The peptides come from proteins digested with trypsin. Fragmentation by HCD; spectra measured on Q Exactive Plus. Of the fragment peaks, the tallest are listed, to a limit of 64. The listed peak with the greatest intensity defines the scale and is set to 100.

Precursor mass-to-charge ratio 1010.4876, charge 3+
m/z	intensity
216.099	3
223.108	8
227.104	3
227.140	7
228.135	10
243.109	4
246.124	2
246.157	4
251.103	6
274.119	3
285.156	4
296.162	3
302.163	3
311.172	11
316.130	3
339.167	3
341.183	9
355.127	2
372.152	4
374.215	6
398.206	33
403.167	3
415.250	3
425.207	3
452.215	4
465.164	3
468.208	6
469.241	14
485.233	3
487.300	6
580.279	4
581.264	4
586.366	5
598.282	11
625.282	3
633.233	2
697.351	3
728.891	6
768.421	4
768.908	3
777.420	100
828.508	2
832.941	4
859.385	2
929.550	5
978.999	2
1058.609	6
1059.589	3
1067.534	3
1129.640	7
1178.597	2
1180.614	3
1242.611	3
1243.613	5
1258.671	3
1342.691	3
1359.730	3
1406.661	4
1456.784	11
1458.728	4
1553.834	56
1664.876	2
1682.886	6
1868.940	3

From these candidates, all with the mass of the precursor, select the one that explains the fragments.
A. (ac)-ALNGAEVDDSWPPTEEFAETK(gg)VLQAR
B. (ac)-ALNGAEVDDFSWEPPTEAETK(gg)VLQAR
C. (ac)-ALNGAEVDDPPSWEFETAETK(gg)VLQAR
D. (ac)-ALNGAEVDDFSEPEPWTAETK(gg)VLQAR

Chosen: B ((ac)-ALNGAEVDDFSWEPPTEAETK(gg)VLQAR). Matched ions (b and y): 15 for A, 23 for B, 16 for C and 16 for D.

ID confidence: near certain, 99%
What each peak is:
m/z 246.16: y2
m/z 374.22: y3
m/z 487.30: y4
m/z 586.37: y5
m/z 828.51: y6
m/z 929.55: y7
m/z 1058.61: y8
m/z 1129.64: y9
m/z 1258.67: y10
m/z 1359.73: y11
m/z 1456.78: y12
m/z 728.89: y12++
m/z 1553.83: y13
m/z 777.42: y13++
m/z 1682.89: y14
m/z 1868.94: y15
m/z 1458.73: y25++
m/z 227.14: b2
m/z 341.18: b3
m/z 398.21: b4
m/z 469.24: b5
m/z 598.28: b6
m/z 697.35: b7
m/z 1342.69: y11-NH3
m/z 768.42: y13-H2O++
m/z 768.91: y13-NH3++
m/z 1664.88: y14-H2O
m/z 832.94: y14-H2O++
m/z 452.22: b5-NH3
m/z 580.28: b6-H2O
m/z 581.26: b6-NH3
m/z 227.10: internal EP
m/z 228.14: internal LN
m/z 243.11: internal NGA
m/z 246.12: internal SW-CO
m/z 274.12: internal SW
m/z 285.16: internal LNG
m/z 296.16: internal PPT
m/z 316.13: internal WE
m/z 372.15: internal NGAE
m/z 425.21: internal EPPT
m/z 465.16: internal DDFS
m/z 625.28: internal PPTEAE